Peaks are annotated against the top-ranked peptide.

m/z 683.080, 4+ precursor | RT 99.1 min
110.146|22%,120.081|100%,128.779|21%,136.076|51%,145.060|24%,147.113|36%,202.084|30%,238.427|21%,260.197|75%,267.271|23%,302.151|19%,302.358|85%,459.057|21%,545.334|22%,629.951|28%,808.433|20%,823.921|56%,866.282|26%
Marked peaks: imm F at 120.08, imm Y at 136.08, int(GS) at 145.06, y1 at 147.11, b3 at 202.08, y2 at 260.20, y5 at 545.33, y14 2+ at 823.92
Proposed peptide: GGSGAESNYFINFSTRPDHFIGDLK
How sure: about even, 60%
Alternative assignments: other, about even, 40%

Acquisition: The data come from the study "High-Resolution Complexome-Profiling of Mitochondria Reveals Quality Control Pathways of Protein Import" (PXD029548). Sample: Saccharomyces cerevisiae. Recorded for this sample: material: isolated mitochondria; extract: digitonin-solubilised protein complexes, blue native gel slice; fraction: gel slice 113. Proteins were digested with trypsin. Source instrument: Orbitrap Exploris 480.